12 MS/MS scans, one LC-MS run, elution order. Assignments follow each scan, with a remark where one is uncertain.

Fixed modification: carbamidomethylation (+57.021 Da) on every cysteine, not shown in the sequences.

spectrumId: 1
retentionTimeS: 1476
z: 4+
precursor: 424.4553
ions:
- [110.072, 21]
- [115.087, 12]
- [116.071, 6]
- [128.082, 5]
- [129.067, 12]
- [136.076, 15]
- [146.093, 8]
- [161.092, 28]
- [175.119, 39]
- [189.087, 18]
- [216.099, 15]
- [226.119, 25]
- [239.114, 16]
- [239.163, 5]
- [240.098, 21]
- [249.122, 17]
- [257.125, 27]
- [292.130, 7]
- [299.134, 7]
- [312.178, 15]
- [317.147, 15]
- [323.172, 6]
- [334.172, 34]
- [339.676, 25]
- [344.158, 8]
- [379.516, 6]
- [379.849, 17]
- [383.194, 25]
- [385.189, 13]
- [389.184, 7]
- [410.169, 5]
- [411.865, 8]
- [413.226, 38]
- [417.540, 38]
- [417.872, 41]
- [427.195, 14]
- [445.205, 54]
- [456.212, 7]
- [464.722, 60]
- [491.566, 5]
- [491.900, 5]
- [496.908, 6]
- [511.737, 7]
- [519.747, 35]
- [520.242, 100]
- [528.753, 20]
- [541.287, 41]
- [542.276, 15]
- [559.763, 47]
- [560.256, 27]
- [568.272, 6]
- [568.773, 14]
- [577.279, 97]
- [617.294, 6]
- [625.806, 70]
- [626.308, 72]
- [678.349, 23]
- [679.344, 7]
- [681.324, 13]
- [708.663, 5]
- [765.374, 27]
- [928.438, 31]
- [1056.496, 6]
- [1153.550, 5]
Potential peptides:
1. TSQQPPQYSHQTHR - 99%
Annotated peaks:
110.072,immonium H
136.076,immonium Y
161.092,a2
175.119,y1
189.087,b2
216.099,int. SQ
226.119,int. QP
239.114,int. TH
257.125,int. QQ
292.130,int. QY
299.134,b3-H2O
312.178,y2
317.147,b3
323.172,int. QPP
339.676,y5^2+
344.158,int. SQQ
383.194,y6^2+
385.189,y9^3+
389.184,int. PQY
413.226,y3
417.540,y10^3+
417.872,y10^3+ M+1
427.195,b4-H2O
445.205,b4
456.212,y7-NH3^2+
464.722,y7^2+
519.747,y8-H2O^2+
520.242,y8-NH3^2+
528.753,y8^2+
541.287,y4
568.272,y9-H2O^2+
577.279,y9^2+
617.294,y10-NH3^2+
625.806,y10^2+
626.308,y10^2+ M+1
678.349,y5
681.324,y11-NH3^2+
765.374,y6
928.438,y7
1056.496,y8
1153.550,y9

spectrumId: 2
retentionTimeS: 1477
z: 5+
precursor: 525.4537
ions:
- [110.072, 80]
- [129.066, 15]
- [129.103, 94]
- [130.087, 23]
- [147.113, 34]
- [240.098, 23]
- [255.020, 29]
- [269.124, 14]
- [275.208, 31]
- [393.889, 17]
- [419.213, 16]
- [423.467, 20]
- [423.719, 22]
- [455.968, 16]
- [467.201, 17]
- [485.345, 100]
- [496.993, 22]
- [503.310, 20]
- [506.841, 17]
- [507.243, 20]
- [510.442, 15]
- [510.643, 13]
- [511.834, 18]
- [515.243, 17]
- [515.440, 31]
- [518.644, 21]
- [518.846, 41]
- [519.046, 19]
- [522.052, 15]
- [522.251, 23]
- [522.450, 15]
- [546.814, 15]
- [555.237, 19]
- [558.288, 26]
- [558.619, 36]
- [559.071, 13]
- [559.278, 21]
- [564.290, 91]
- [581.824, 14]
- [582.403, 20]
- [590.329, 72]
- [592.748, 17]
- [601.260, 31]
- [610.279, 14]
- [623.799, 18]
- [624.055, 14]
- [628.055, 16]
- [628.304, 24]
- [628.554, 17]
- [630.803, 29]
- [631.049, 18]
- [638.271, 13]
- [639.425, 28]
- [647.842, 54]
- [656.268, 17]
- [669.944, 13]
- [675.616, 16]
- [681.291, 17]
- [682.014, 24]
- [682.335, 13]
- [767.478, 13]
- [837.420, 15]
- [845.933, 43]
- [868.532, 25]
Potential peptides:
1. NNHTNGTGHPGNQDSSHTQGPPLKK - 99%
Annotated peaks:
110.072,immonium H
129.103,y1-H2O
130.087,y1-NH3
147.113,y1
269.124,int. PGN
275.208,y2
393.889,y11^3+
467.201,b4
485.345,y4
522.052,precursor-NH3^5+
522.251,precursor-NH3^5+ M+1
522.450,precursor-NH3^5+ M+2
546.814,y10^2+
564.290,y16^3+
581.824,y11-NH3^2+
582.403,y5
590.329,y11^2+
592.748,b12-NH3^2+
601.260,b12^2+
638.271,b6
639.425,y6
647.842,y12^2+
681.291,b20^3+
767.478,y7
837.420,y16-NH3^2+
845.933,y16^2+
868.532,y8

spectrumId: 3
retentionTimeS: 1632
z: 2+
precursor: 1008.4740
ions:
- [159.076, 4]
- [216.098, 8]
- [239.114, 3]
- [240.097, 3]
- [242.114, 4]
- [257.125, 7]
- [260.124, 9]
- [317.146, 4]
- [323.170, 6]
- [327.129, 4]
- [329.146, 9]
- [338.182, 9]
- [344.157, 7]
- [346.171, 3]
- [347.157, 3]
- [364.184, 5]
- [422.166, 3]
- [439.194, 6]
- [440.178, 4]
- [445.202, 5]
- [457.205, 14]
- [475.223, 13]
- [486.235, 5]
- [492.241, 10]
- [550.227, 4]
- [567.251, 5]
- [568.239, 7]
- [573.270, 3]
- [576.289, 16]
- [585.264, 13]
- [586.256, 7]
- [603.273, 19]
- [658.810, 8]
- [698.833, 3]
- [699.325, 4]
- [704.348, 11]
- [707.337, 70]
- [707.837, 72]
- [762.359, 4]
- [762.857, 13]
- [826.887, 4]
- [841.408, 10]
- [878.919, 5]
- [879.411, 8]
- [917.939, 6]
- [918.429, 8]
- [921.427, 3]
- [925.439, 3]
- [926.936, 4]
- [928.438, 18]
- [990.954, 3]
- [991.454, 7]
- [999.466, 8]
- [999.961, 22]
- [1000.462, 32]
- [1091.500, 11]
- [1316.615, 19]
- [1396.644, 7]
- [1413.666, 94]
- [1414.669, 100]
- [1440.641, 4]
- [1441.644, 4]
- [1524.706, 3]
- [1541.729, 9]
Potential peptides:
1. SATSQQPPQYSHQTHRY - 99%
Annotated peaks:
159.076,b2
216.098,int. SQ
239.114,int. TH
242.114,b3-H2O
257.125,int. QQ
260.124,b3
317.146,int. TSQ
323.170,int. QPP
329.146,b4-H2O
338.182,y2
344.157,int. SQQ
347.157,b4
445.202,int. TSQQ
457.205,b5-H2O
486.235,int. PPQY
573.270,int. PPQYS
576.289,y4
585.264,b6-H2O
603.273,b6
658.810,y10^2+
704.348,y5
707.337,y11^2+
707.837,y11^2+ M+1
762.857,y12-NH3^2+
826.887,y13-NH3^2+
841.408,y6
878.919,y14^2+
917.939,b16^2+
925.439,b9
928.438,y7
999.466,precursor-H2O^2+
999.961,precursor-NH3^2+
1000.462,precursor-NH3^2+ M+1
1091.500,y8
1316.615,y10
1396.644,y11-NH3
1413.666,y11
1414.669,y11 M+1
1440.641,b13
1441.644,b13 M+1
1524.706,y12-NH3
1541.729,y12

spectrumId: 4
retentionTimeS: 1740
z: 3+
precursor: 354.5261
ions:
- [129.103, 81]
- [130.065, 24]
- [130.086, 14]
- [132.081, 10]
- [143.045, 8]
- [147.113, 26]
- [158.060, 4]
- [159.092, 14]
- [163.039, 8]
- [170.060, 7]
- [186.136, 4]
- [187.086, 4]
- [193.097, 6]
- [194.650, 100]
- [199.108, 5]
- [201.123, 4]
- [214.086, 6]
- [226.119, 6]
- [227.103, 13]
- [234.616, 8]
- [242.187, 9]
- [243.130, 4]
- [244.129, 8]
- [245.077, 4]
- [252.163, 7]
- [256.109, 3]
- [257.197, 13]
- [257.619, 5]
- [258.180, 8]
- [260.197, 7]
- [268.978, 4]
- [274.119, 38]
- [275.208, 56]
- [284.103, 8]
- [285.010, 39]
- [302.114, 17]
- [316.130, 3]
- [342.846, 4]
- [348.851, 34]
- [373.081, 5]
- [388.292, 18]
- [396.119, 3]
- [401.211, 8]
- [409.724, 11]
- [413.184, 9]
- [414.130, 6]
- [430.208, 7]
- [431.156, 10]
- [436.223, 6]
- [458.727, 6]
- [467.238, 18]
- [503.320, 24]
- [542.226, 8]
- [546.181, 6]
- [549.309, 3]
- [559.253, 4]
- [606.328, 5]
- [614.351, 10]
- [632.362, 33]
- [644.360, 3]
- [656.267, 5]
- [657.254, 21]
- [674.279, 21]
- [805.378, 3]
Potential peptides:
1. KDWEDIKK - 99%
Annotated peaks:
129.103,y1-H2O
130.086,y1-NH3
147.113,y1
159.092,immonium W
186.136,y3-NH3^2+
194.650,y3^2+
226.119,b2-H2O
227.103,b2-NH3
242.187,int. IK
244.129,b2
245.077,int. ED
252.163,y4^2+
257.197,y2-H2O
258.180,y2-NH3
274.119,int. DW-CO
275.208,y2
302.114,int. DW
316.130,int. WE
348.851,precursor-NH3^3+
388.292,y3
401.211,y6-NH3^2+
409.724,y6^2+
413.184,b3-NH3
430.208,b3
431.156,int. DWE
458.727,y7-NH3^2+
467.238,y7^2+
503.320,y4
542.226,b4-NH3
546.181,int. DWED
559.253,b4
614.351,y5-H2O
632.362,y5
656.267,b5-H2O
657.254,b5-NH3
674.279,b5

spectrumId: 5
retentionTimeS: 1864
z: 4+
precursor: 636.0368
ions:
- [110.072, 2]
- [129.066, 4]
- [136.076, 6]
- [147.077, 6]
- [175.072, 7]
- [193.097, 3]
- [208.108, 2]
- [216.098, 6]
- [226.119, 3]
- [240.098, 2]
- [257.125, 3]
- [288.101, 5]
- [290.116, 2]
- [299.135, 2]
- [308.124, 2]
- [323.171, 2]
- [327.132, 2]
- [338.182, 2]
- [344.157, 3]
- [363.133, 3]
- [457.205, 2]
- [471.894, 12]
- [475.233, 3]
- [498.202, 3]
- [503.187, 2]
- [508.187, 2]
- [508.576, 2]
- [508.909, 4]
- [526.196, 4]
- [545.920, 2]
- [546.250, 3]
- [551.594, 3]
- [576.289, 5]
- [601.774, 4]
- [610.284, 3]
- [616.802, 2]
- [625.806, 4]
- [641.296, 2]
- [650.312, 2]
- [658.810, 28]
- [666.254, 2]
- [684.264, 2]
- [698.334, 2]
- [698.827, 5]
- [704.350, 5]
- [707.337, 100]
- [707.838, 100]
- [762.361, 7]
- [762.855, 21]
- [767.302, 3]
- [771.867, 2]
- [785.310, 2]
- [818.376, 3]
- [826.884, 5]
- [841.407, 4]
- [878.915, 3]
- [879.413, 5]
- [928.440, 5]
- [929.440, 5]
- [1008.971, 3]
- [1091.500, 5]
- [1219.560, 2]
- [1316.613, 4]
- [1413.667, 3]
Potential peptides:
1. SSMGYSATSQQPPQYSHQTHRY - 99%
Annotated peaks:
110.072,immonium H
136.076,immonium Y
147.077,a2
175.072,b2
216.098,int. SQ
226.119,int. QP
257.125,int. QQ
288.101,b3-H2O
290.116,int. GYS-H2O
308.124,int. GYS
323.171,int. QPP
338.182,y2
344.157,int. SQQ
363.133,b4
471.894,y11^3+
498.202,a5
508.187,b5-H2O
526.196,b5
546.250,y8^2+
576.289,y4
601.774,y9-NH3^2+
610.284,y9^2+
658.810,y10^2+
666.254,b7-H2O
684.264,b7
698.334,y11-H2O^2+
698.827,y11-NH3^2+
704.350,y5
707.337,y11^2+
707.838,y11^2+ M+1
762.361,y12-H2O^2+
762.855,y12-NH3^2+
767.302,b8-H2O
785.310,b8
826.884,y13-NH3^2+
841.407,y6
878.915,y14^2+
879.413,y14^2+ M+1
928.440,y7
929.440,y15^2+
1091.500,y8
1219.560,y9
1316.613,y10
1413.667,y11

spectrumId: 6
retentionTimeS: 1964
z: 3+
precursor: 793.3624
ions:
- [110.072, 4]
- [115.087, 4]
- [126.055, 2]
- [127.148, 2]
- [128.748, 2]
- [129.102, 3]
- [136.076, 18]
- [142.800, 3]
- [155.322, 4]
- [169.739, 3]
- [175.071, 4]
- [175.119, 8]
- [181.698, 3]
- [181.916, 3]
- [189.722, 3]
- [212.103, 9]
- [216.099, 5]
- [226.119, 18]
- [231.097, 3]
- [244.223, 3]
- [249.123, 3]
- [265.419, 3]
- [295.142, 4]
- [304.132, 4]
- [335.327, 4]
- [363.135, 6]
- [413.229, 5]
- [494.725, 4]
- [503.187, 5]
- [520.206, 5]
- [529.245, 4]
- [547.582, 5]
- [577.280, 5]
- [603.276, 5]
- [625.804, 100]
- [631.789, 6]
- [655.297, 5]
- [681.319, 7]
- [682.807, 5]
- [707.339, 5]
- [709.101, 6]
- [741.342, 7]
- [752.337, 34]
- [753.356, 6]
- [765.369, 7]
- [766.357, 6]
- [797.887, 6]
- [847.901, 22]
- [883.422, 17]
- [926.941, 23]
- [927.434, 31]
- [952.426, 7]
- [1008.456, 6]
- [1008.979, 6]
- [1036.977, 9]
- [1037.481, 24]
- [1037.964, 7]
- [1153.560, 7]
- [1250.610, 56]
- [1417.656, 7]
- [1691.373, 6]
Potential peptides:
1. SSMGYSATSQQPPQYSHQTHR - 99%
Annotated peaks:
110.072,immonium H
136.076,immonium Y
175.071,b2
175.119,y1
216.099,int. SQ
226.119,int. QP
363.135,b4
413.229,y3
577.280,y9^2+
625.804,y10^2+
681.319,y11-NH3^2+
765.369,y6
847.901,y14^2+
883.422,y15^2+
926.941,y16^2+
927.434,y16^2+ M+1
1008.456,y17^2+
1036.977,y18^2+
1153.560,y9
1250.610,y10

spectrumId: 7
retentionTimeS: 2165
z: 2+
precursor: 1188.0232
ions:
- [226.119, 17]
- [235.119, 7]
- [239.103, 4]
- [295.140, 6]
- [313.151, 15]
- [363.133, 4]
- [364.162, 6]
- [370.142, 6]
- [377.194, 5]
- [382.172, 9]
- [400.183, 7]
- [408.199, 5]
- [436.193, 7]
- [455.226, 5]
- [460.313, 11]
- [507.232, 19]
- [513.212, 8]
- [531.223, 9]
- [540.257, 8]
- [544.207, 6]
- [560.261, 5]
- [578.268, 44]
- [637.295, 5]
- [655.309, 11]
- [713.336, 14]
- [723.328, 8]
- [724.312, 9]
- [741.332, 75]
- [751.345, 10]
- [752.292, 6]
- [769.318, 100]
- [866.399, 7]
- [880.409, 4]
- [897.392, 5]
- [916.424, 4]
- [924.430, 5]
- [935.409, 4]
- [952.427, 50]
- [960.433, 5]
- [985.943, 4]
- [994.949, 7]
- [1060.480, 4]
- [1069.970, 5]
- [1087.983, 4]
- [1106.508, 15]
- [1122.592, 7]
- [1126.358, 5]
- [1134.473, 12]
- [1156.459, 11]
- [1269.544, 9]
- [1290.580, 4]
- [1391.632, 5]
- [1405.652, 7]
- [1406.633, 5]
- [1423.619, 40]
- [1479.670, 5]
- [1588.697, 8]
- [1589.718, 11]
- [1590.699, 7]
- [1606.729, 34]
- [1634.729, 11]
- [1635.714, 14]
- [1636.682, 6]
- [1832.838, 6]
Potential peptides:
1. SNPHAAYPNPGPSTSQPQSSMGY - 99%
Annotated peaks:
226.119,int. QP
235.119,int. PH
239.103,y2
295.140,int. SQP-H2O
313.151,int. SQP
363.133,int. SSMG
370.142,y3
377.194,int. PHAA
400.183,int. PQSS
408.199,a4
436.193,b4
507.232,b5
531.223,int. PQSSM
540.257,int. PHAAY
544.207,y5
560.261,b6-H2O
578.268,b6
713.336,a7
723.328,b7-H2O
724.312,b7-NH3
741.332,b7
752.292,y7-NH3
769.318,y7
916.424,b18^2+
924.430,a9
935.409,b9-NH3
952.427,b9
994.949,b20-NH3^2+
1106.508,b11
1269.544,y12
1290.580,b13
1391.632,b14
1423.619,y14
1588.697,b16-H2O
1589.718,b16-NH3
1606.729,b16
1634.729,y16

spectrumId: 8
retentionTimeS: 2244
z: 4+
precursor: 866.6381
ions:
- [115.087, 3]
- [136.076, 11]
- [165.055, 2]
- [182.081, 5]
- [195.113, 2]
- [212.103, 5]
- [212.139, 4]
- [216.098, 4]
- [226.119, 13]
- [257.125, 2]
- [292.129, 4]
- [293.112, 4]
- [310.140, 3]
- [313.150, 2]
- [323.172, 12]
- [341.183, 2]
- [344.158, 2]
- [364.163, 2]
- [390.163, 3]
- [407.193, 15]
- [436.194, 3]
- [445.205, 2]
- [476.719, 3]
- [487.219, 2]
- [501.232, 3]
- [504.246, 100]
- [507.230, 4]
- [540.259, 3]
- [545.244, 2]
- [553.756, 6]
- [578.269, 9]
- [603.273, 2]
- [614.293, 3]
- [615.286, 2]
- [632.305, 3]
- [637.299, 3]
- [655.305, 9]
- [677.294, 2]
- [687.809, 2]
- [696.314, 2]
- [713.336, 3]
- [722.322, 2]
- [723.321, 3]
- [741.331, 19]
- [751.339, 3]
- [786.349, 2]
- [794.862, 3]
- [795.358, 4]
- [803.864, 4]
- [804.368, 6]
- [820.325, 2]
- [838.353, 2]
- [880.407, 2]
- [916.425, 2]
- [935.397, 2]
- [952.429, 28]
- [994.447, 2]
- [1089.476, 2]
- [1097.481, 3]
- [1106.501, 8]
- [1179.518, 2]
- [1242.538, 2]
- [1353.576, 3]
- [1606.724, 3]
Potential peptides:
1. SNPHAAYPNPGPSTSQPQSSMGYSATSQ[Deamidated]QPPQY - 75%
2. SNPHAAYPNPGPSTSQPQSSMGYSATSQQPPQY at M+1 - 15%
Annotated peaks (first sequence):
136.076,immonium Y
182.081,y1
195.113,int. PP
212.103,int. NP
216.098,int. SQ
226.119,int. QP
292.129,y2-H2O
293.112,y2-NH3
310.140,y2
313.150,int. SQP
323.172,int. QPP
390.163,y3-NH3
407.193,y3
436.194,b4
476.719,b9^2+
487.219,y4-NH3
501.232,int. PSTSQ
504.246,y4
507.230,b5
540.259,int. PHAAY
545.244,b11-NH3^2+
553.756,b11^2+
578.269,b6
632.305,y5
687.809,b14-NH3^2+
696.314,b14^2+
713.336,a7
723.321,b7-H2O
741.331,b7
794.862,b16-H2O^2+
795.358,b16-NH3^2+
803.864,b16^2+
804.368,b16^2+ M+1
916.425,b18^2+
935.397,b9-NH3
952.429,b9
994.447,b20-H2O^2+
1089.476,b11-NH3
1097.481,b22^2+
1106.501,b11
1606.724,b16

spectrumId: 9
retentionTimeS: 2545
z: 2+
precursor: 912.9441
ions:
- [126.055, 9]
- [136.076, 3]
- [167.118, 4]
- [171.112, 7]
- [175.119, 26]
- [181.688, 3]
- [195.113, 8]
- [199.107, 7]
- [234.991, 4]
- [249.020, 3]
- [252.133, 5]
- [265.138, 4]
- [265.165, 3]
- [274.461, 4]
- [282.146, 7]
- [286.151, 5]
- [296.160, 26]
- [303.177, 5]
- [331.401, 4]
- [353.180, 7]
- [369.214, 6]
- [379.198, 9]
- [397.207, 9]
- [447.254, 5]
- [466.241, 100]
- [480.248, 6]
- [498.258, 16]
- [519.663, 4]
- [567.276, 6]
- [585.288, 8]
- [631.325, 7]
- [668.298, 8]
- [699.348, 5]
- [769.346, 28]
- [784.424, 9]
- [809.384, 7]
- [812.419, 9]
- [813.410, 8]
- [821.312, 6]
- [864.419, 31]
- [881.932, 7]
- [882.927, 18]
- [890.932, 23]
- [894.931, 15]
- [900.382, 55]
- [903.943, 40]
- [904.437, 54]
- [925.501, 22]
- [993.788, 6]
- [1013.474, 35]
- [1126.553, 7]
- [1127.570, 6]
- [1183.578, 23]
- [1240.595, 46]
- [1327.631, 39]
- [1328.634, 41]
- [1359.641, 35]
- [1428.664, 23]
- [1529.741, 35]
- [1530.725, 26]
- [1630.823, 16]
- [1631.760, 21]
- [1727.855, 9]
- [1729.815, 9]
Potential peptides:
1. PPTTTSGGLIMTSDYQR - 99%
Annotated peaks:
136.076,immonium Y
167.118,a2
171.112,int. GL
175.119,y1
195.113,b2
199.107,int. PT
286.151,y2-NH3
296.160,b3
303.177,y2
369.214,a4
379.198,b4-H2O
397.207,b4
466.241,y3
480.248,b5-H2O
498.258,b5
567.276,b6-H2O
585.288,b6
668.298,y5
769.346,y6
784.424,a9
812.419,b9
864.419,y16^2+
900.382,y7
903.943,precursor-H2O^2+
904.437,precursor-NH3^2+
925.501,b10
1013.474,y8
1126.553,y9
1183.578,y10
1240.595,y11
1327.631,y12
1328.634,y12 M+1
1359.641,b14
1428.664,y13
1529.741,y14

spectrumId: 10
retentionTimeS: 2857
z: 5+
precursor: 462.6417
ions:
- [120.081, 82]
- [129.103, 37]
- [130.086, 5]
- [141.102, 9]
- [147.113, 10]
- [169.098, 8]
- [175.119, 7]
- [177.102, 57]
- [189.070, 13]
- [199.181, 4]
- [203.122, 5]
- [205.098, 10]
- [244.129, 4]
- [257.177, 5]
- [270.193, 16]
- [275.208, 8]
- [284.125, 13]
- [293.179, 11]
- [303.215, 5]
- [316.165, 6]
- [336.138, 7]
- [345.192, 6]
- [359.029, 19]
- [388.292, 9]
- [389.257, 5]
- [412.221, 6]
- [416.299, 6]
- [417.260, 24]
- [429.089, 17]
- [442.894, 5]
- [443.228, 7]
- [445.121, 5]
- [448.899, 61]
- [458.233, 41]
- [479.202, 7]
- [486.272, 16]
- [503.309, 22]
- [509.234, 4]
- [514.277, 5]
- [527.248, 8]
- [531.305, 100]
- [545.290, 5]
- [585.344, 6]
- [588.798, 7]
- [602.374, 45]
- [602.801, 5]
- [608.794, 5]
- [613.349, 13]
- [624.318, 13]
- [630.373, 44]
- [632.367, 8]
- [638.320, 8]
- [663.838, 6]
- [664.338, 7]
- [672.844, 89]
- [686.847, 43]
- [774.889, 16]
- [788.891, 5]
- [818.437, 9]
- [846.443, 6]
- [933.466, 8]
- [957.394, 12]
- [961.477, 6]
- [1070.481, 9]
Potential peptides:
1. RIFNVMGFPADKDWEDIKK - 99%
Annotated peaks:
120.081,immonium F
129.103,y1-H2O
130.086,y1-NH3
141.102,int. PA-CO
147.113,y1
169.098,int. PA
177.102,int. GF-CO
189.070,int. MG
205.098,int. GF
244.129,int. DK
270.193,b2
275.208,y2
284.125,int. PAD
316.165,int. FPA
336.138,int. MGF
388.292,y3
412.221,int. PADK
417.260,b3
448.899,y11^3+
458.233,y7-H2O^2+
503.309,a4
514.277,b4-NH3
527.248,int. PADKD
531.305,b4
588.798,y9^2+
602.374,a5
613.349,b5-NH3
624.318,y10^2+
630.373,b5
632.367,y5
663.838,y11-H2O^2+
664.338,y11-H2O^2+ M+1
672.844,y11^2+
774.889,y13^2+
818.437,b7
933.466,y7

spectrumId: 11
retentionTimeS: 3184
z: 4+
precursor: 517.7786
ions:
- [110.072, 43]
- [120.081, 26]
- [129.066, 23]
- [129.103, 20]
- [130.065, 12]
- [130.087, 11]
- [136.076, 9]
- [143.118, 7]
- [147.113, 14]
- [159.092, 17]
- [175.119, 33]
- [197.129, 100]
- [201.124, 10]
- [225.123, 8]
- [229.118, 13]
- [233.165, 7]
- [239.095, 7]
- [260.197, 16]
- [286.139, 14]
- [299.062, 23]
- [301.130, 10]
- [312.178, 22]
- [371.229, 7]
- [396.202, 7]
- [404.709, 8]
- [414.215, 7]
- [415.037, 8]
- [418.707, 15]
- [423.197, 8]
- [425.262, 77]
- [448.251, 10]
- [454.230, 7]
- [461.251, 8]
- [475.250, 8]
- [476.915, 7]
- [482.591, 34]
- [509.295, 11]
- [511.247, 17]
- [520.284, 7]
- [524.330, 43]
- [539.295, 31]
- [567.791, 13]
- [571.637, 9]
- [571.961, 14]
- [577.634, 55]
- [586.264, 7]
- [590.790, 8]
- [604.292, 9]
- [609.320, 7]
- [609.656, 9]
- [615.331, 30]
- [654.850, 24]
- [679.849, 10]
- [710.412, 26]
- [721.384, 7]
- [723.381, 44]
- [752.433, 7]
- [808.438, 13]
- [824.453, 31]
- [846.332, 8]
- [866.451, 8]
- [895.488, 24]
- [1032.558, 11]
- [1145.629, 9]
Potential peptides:
1. [Gln->pyro-Glu]-QILDGIHYLHANWVLHR - 99%
Annotated peaks:
110.072,immonium H
136.076,immonium Y
159.092,immonium W
175.119,y1
197.129,a2
201.124,int. LD-CO
225.123,b2
229.118,int. LD
286.139,int. LDG
301.130,int. HY
312.178,y2
414.215,int. IHY
423.197,int. DGIH
425.262,y3
448.251,y7^2+
482.591,y11^3+
520.284,y12^3+
524.330,y4
539.295,y13^3+
577.634,y14^3+
615.331,y15^3+
654.850,y10^2+
679.849,b12^2+
710.412,y5
723.381,y11^2+
808.438,y13^2+
824.453,y6
895.488,y7
1032.558,y8
1145.629,y9

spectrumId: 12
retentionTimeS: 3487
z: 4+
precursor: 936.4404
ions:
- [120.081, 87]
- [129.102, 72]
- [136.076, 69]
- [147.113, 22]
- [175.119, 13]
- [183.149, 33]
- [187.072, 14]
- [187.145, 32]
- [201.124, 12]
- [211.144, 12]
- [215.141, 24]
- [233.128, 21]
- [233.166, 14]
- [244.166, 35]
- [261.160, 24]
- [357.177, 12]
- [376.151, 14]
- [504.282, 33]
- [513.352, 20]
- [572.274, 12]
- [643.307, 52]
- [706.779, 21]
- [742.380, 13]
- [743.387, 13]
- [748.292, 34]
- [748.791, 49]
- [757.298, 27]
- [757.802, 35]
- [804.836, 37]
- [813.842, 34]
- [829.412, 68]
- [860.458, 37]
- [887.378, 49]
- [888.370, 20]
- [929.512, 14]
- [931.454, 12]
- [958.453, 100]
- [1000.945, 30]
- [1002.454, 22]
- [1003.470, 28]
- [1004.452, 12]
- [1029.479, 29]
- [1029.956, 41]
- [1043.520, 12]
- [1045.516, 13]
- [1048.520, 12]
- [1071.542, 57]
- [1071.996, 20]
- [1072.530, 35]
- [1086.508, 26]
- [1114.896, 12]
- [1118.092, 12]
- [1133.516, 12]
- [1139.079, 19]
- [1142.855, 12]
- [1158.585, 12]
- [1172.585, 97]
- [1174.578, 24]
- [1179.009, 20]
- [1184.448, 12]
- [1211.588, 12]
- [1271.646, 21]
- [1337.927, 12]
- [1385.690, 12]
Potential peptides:
1. RHDSEQDNSDNNTIFVQGLGENVTIESVADYFK at M+1 - 90%
Annotated peaks:
120.081,immonium F
129.102,y1-H2O
136.076,immonium Y
147.113,y1
187.072,int. GE
187.145,int. TI-CO
201.124,int. VT
215.141,int. TI
233.166,int. IF-CO
261.160,int. IF
357.177,int. GLGE
572.274,y4
643.307,y5
706.779,b12^2+
742.380,y6
743.387,y6 M+1
748.292,b13-H2O^2+
748.791,b13-NH3^2+
757.298,b13^2+
757.802,b13^2+ M+1
804.836,b14-H2O^2+
813.842,b14^2+
829.412,y7
887.378,b15^2+
958.453,y8
1000.945,b17^2+
1071.542,y9
1172.585,y10
1179.009,b21^2+
1184.448,b10
1271.646,y11
1385.690,y12

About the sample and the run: organism=Homo sapiens. Spectra were acquired by HCD fragmentation.